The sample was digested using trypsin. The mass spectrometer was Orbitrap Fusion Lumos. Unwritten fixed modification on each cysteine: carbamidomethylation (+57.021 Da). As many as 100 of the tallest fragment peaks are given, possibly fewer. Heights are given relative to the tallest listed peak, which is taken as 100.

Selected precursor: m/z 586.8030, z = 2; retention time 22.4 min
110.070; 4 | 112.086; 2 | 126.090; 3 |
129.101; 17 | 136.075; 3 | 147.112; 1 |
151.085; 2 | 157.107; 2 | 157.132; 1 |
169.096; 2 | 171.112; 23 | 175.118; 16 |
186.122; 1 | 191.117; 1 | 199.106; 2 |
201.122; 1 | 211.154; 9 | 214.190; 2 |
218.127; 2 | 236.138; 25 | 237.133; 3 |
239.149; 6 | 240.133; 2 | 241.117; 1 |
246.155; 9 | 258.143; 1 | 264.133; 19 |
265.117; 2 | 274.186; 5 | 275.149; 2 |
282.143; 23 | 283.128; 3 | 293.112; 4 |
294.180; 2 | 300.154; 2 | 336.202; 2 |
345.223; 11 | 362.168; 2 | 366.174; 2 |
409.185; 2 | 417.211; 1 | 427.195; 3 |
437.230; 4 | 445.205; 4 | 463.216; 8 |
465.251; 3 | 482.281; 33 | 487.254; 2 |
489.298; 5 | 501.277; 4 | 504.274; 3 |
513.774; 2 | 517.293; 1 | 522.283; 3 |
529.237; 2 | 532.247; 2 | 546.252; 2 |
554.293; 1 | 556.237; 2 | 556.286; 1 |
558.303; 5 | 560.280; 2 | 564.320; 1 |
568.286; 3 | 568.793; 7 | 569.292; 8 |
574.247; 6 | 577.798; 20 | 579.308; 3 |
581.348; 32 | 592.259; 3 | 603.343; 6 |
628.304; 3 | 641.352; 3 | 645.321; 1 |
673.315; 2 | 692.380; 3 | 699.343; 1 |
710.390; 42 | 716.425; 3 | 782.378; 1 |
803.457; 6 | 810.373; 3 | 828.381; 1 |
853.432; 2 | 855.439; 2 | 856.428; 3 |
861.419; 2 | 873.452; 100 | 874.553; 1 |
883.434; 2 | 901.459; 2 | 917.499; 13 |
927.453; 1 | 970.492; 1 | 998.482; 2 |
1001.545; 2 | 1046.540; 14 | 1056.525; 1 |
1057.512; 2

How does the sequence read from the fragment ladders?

The neutral mass of the precursor (m/z 586.8030, 2+) is 1171.591 Da.

From the C-terminus, the y series, with water plus one proton (19.018) as its origin:
y1 175.118: +156.100 = R
y2 246.155: +71.037 = A
y3 345.223: +99.068 = V
y4 482.281: +137.058 = H
y5 581.348: +99.067 = V
y6 710.390: +129.042 = E
y7 873.452: +163.062 = Y
y8 1001.545: +128.093 = K
The whole peptide (MH+) lies 171.05 above the last y ion, matching a gap (could be G + N, in either order)

Series: b; read from: N-terminus; start: a proton (1.007):
b2 300.154: +299.147 = a gap (could be L/I + W, in either order)
b3 463.216: +163.062 = Y
b4 592.259: +129.043 = E
b6 828.381: +236.122 = a gap (could be H + V, in either order)
b7 927.453: +99.072 = V
b8 998.482: +71.029 = A
From the last b ion to the whole peptide (MH+ - H2O): 156.11 = R

From these steps alone: <171.05>KYEVHVAR.

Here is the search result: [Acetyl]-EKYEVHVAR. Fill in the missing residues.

- [Acetyl]-E: calculated 171.053, observed 171.05
Whole peptide: calculated 1171.599 Da, measured 1171.591.

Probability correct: 85%
Fragment ions: y1 175.118; y2 246.155; y3 345.223; y4 482.281; y5 581.348; y6 710.390; y7 873.452; y7²⁺ 437.230; y8 1001.545; y8²⁺ 501.277; b2 300.154; b3 463.216; b4 592.259; b6 828.381; b7 927.453; b8 998.482; y1-H2O 157.107; y4-NH3 465.251; y5-NH3 564.320; y6-H2O 692.380; y7-H2O 855.439; y7-NH3 856.428; b2-H2O 282.143; b2-NH3 283.128; b3-H2O 445.205; b4-H2O 574.247; b5-H2O 673.315; b6-H2O 810.373; a8 970.492; precursor-H2O²⁺ 577.798; internal-VA 171.112; internal-VH 237.133; internal-YE-CO 265.117; internal-YE 293.112; internal-VHV 336.202; internal-EVH 366.174; internal-YEVH 529.237; immonium H 110.070; immonium R-NH3 112.086; immonium Y 136.075